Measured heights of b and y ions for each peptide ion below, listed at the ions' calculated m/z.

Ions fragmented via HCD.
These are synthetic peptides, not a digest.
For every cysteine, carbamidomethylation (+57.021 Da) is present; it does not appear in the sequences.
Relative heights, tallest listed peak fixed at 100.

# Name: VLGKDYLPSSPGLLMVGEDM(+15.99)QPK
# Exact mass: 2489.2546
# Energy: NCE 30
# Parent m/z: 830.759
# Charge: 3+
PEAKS
- 147.113 Th / 3 = y1
- 213.160 Th / 9 = b2
- 244.166 Th / 20 = y2
- 270.181 Th / 1 = b3
- 372.224 Th / 4 = y3
- 398.276 Th / 2 = b4
- 460.213 Th / 4 = y8++
- 513.303 Th / 5 = b5
- 519.260 Th / 14 = y4
- 525.733 Th / 2 = y9++
- 607.824 Th / 8 = b12++
- 664.366 Th / 10 = b13++
- 676.366 Th / 8 = b6
- 715.855 Th / 14 = y13++
- 720.909 Th / 4 = b14++
- 763.329 Th / 14 = y6
- 789.451 Th / 59 = b7
- 820.351 Th / 100 = y7
- 851.413 Th / 4 = y16++
- 886.503 Th / 2 = b8
- 919.419 Th / 54 = y8
- 973.535 Th / 4 = b9
- 1050.459 Th / 43 = y9
- 1060.567 Th / 17 = b10
- 1139.558 Th / 2 = y21++
- 1163.543 Th / 15 = y10
- 1214.642 Th / 11 = b12
- 1276.628 Th / 2 = y11
- 1327.726 Th / 9 = b13
- 1333.649 Th / 4 = y12
- 1430.702 Th / 4 = y13
- 1440.810 Th / 5 = b14

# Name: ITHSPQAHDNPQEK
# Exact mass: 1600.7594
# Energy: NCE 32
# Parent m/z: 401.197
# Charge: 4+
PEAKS
- 147.113 Th / 60 = y1
- 215.139 Th / 8 = b2
- 220.119 Th / 5 = b4++
- 251.137 Th / 59 = y4++
- 276.155 Th / 47 = y2
- 352.198 Th / 26 = b3
- 368.193 Th / 6 = b7++
- 404.214 Th / 17 = y3
- 434.201 Th / 40 = y7++
- 439.230 Th / 18 = b4
- 463.216 Th / 57 = y12+++
- 469.720 Th / 11 = y8++
- 485.892 Th / 14 = b13+++
- 494.236 Th / 17 = b9++
- 496.899 Th / 48 = y13+++
- 501.267 Th / 100 = y4
- 533.749 Th / 10 = y9++
- 551.257 Th / 49 = b10++
- 582.276 Th / 63 = y10++
- 599.784 Th / 7 = b11++
- 615.310 Th / 38 = y5
- 625.792 Th / 74 = y11++
- 730.337 Th / 50 = y6
- 867.396 Th / 39 = y7
- 938.433 Th / 29 = y8

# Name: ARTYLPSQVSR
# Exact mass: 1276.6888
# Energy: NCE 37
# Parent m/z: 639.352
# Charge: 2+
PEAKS
- 175.119 Th / 42 = y1
- 228.146 Th / 15 = b2
- 262.151 Th / 7 = y2
- 329.193 Th / 4 = b3
- 337.185 Th / 4 = y6++
- 351.700 Th / 3 = b6++
- 361.219 Th / 5 = y3
- 395.216 Th / 1 = b7++
- 459.246 Th / 1 = b8++
- 489.278 Th / 4 = y4
- 492.257 Th / 7 = b4
- 576.310 Th / 9 = y5
- 603.833 Th / 4 = y10++
- 605.341 Th / 43 = b5
- 673.363 Th / 100 = y6
- 702.393 Th / 1 = b6
- 786.447 Th / 28 = y7
- 789.425 Th / 14 = b7
- 917.484 Th / 24 = b8
- 949.510 Th / 24 = y8
- 1016.552 Th / 4 = b9
- 1050.558 Th / 46 = y9
- 1103.584 Th / 5 = b10

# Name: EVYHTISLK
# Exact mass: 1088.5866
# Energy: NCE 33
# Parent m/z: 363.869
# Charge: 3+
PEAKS
- 147.113 Th / 100 = y1
- 174.118 Th / 1 = y3++
- 229.118 Th / 3 = b2
- 260.197 Th / 29 = y2
- 347.229 Th / 71 = y3
- 349.713 Th / 77 = y6++
- 431.245 Th / 23 = y7++
- 460.313 Th / 19 = y4
- 480.779 Th / 1 = y8++
- 529.241 Th / 1 = b4
- 561.361 Th / 60 = y5
- 630.288 Th / 1 = b5
- 698.420 Th / 13 = y6
- 861.483 Th / 1 = y7

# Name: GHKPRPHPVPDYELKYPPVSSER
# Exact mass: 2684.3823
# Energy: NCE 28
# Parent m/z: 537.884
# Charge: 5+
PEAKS
- 175.119 Th / 5 = y1
- 195.088 Th / 6 = b2
- 196.100 Th / 1 = y3++
- 239.616 Th / 7 = y4++
- 304.162 Th / 4 = y2
- 323.183 Th / 2 = b3
- 336.195 Th / 5 = b9+++
- 337.677 Th / 1 = y6++
- 386.203 Th / 8 = y7++
- 391.194 Th / 16 = y3
- 405.728 Th / 4 = b7++
- 406.888 Th / 3 = b11+++
- 454.254 Th / 2 = b8++
- 478.226 Th / 100 = y4
- 503.788 Th / 26 = b9++
- 531.783 Th / 2 = y9++
- 560.614 Th / 7 = y14+++
- 577.294 Th / 13 = y5
- 584.650 Th / 5 = b15+++
- 588.325 Th / 3 = y10++
- 609.828 Th / 17 = b11++
- 639.004 Th / 74 = b16+++
- 652.846 Th / 2 = y11++
- 671.355 Th / 31 = b17+++
- 674.347 Th / 8 = y6
- 691.360 Th / 6 = b12++
- 703.706 Th / 2 = b18+++
- 736.729 Th / 7 = b19+++
- 755.881 Th / 7 = b13++
- 771.400 Th / 6 = y7
- 791.891 Th / 1 = y13++
- 810.448 Th / 2 = b7
- 812.423 Th / 11 = b14++
- 840.417 Th / 4 = y14++
- 876.471 Th / 12 = b15++
- 934.463 Th / 2 = y8
- 1006.529 Th / 1 = b17++

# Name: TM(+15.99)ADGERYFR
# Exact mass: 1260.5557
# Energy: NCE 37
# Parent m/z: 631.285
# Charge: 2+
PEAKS
- 175.119 Th / 22 = y1
- 249.090 Th / 3 = b2
- 322.187 Th / 4 = y2
- 385.701 Th / 2 = y5++
- 414.212 Th / 100 = y6++
- 471.725 Th / 4 = y7++
- 485.251 Th / 8 = y3
- 507.244 Th / 7 = y8++
- 827.416 Th / 2 = y6
- 940.383 Th / 1 = b8

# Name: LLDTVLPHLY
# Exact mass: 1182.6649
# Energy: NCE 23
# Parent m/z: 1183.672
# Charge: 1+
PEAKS
- 432.224 Th / 2 = y3
- 529.277 Th / 100 = y4
- 542.318 Th / 3 = b5
- 642.361 Th / 13 = y5
- 655.403 Th / 5 = b6
- 752.455 Th / 2 = b7
- 842.477 Th / 7 = y7
- 889.514 Th / 12 = b8
- 957.504 Th / 3 = y8
- 1002.598 Th / 49 = b9

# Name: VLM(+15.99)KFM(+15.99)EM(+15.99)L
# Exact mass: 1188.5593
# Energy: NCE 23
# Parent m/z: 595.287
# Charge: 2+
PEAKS
- 132.102 Th / 7 = y1
- 213.160 Th / 43 = b2
- 279.137 Th / 14 = y2
- 360.195 Th / 14 = b3
- 408.180 Th / 8 = y3
- 456.222 Th / 9 = b7++
- 488.290 Th / 4 = b4
- 489.211 Th / 18 = y7++
- 529.740 Th / 60 = b8++
- 545.753 Th / 43 = y8++
- 555.215 Th / 8 = y4
- 635.359 Th / 4 = b5
- 702.284 Th / 10 = y5
- 782.394 Th / 12 = b6
- 830.379 Th / 31 = y6
- 911.437 Th / 22 = b7
- 977.414 Th / 100 = y7
- 1090.498 Th / 9 = y8

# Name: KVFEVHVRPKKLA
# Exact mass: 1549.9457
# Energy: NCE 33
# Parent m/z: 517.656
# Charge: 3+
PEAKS
- 203.139 Th / 12 = y2
- 228.171 Th / 13 = b2
- 331.234 Th / 5 = y3
- 474.809 Th / 13 = y8++
- 524.343 Th / 18 = y9++
- 556.382 Th / 3 = y5
- 588.864 Th / 11 = y10++
- 603.350 Th / 4 = b5
- 610.867 Th / 14 = b10++
- 662.398 Th / 100 = y11++
- 674.914 Th / 11 = b11++
- 711.933 Th / 51 = y12++
- 811.551 Th / 7 = y7
- 948.610 Th / 9 = y8

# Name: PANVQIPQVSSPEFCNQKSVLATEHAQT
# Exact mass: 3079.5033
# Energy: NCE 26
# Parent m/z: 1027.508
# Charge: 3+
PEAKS
- 169.097 Th / 3 = b2
- 248.124 Th / 1 = y2
- 283.140 Th / 22 = b3
- 382.208 Th / 17 = b4
- 456.220 Th / 7 = y4
- 510.267 Th / 41 = b5
- 585.263 Th / 3 = y5
- 623.351 Th / 52 = b6
- 656.846 Th / 1 = y12++
- 686.310 Th / 6 = y6
- 720.404 Th / 1 = b7
- 757.348 Th / 7 = y7
- 848.462 Th / 1 = b8
- 867.417 Th / 2 = y15++
- 870.432 Th / 7 = y8
- 947.531 Th / 3 = b9
- 969.500 Th / 2 = y9
- 980.465 Th / 7 = y17++
- 1023.981 Th / 4 = y18++
- 1034.563 Th / 1 = b10
- 1056.513 Th / 6 = b19++
- 1056.532 Th / 6 = y10
- 1067.497 Th / 11 = y19++
- 1106.047 Th / 6 = b20++
- 1117.031 Th / 5 = y20++
- 1181.061 Th / 2 = y21++
- 1184.627 Th / 3 = y11
- 1229.587 Th / 100 = y22++
- 1286.129 Th / 12 = y23++
- 1312.686 Th / 1 = y12
- 1350.158 Th / 4 = y24++
- 1399.693 Th / 2 = y25++
- 1586.759 Th / 1 = y14
- 1959.923 Th / 2 = y17

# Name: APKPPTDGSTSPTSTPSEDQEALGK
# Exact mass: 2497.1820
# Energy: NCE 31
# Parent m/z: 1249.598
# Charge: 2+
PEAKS
- 169.097 Th / 11 = b2
- 204.134 Th / 15 = y2
- 297.192 Th / 14 = b3
- 317.218 Th / 16 = y3
- 388.255 Th / 20 = y4
- 394.245 Th / 6 = b4
- 517.298 Th / 10 = y5
- 645.357 Th / 17 = y6
- 707.372 Th / 25 = b7
- 760.384 Th / 9 = y7
- 764.394 Th / 4 = b8
- 927.424 Th / 3 = b19++
- 952.473 Th / 5 = b10
- 976.458 Th / 3 = y9
- 991.453 Th / 4 = b20++
- 1039.505 Th / 13 = b11
- 1052.979 Th / 5 = y21++
- 1055.974 Th / 4 = b21++
- 1073.511 Th / 45 = y10
- 1091.493 Th / 3 = b22++
- 1101.506 Th / 100 = y22++
- 1148.035 Th / 7 = b23++
- 1165.553 Th / 16 = y23++
- 1174.559 Th / 8 = y11
- 1214.080 Th / 4 = y24++
- 1237.606 Th / 4 = b13
- 1324.638 Th / 6 = b14
- 1425.686 Th / 17 = b15
- 1459.691 Th / 18 = y14
- 1546.723 Th / 3 = y15
- 1647.771 Th / 4 = y16
- 1738.813 Th / 4 = b18
- 1791.824 Th / 10 = y18
- 1853.840 Th / 5 = b19

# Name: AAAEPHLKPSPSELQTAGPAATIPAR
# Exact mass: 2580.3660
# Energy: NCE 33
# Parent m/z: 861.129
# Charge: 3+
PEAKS
- 143.081 Th / 22 = b2
- 175.119 Th / 12 = y1
- 214.119 Th / 27 = b3
- 343.161 Th / 12 = b4
- 343.209 Th / 36 = y3
- 398.737 Th / 13 = y8++
- 456.293 Th / 9 = y4
- 501.772 Th / 2 = b10++
- 557.341 Th / 20 = y5
- 577.273 Th / 11 = b6
- 593.814 Th / 2 = b12++
- 628.378 Th / 22 = y6
- 658.336 Th / 10 = b13++
- 690.357 Th / 22 = b7
- 699.415 Th / 14 = y7
- 714.878 Th / 8 = b14++
- 778.907 Th / 6 = b15++
- 796.468 Th / 66 = y8
- 818.452 Th / 13 = b8
- 829.431 Th / 4 = b16++
- 853.489 Th / 100 = y9
- 893.460 Th / 2 = b18++
- 924.526 Th / 58 = y10
- 946.515 Th / 3 = y19++
- 1002.537 Th / 6 = b10
- 1025.574 Th / 54 = y11
- 1153.632 Th / 19 = y12
- 1168.616 Th / 2 = b24++
- 1266.716 Th / 4 = y13
- 1315.664 Th / 6 = b13
- 1428.748 Th / 5 = b14
- 1556.807 Th / 2 = b15

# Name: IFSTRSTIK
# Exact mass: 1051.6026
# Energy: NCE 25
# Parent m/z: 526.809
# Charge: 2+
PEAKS
- 147.113 Th / 79 = y1
- 260.197 Th / 12 = y2
- 261.160 Th / 43 = b2
- 348.192 Th / 4 = b3
- 396.732 Th / 16 = y7++
- 448.277 Th / 3 = y4
- 453.756 Th / 4 = b8++
- 470.267 Th / 66 = y8++
- 604.378 Th / 6 = y5
- 605.341 Th / 4 = b5
- 692.373 Th / 3 = b6
- 705.425 Th / 9 = y6
- 792.457 Th / 100 = y7
- 793.420 Th / 15 = b7
- 906.504 Th / 85 = b8
- 939.526 Th / 36 = y8

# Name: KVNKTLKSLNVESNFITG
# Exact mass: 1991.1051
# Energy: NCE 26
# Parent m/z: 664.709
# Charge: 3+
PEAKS
- 177.087 Th / 55 = y2
- 228.171 Th / 1 = b2
- 290.171 Th / 2 = y3
- 342.214 Th / 1 = b3
- 406.771 Th / 1 = b7++
- 437.239 Th / 6 = y4
- 450.287 Th / 1 = b8++
- 470.309 Th / 2 = b4
- 506.829 Th / 1 = b9++
- 563.851 Th / 2 = b10++
- 613.385 Th / 5 = b11++
- 677.906 Th / 6 = b12++
- 684.440 Th / 2 = b6
- 721.422 Th / 4 = b13++
- 778.444 Th / 53 = b14++
- 812.535 Th / 1 = b7
- 851.978 Th / 100 = b15++
- 908.520 Th / 42 = b16++
- 1225.763 Th / 2 = b11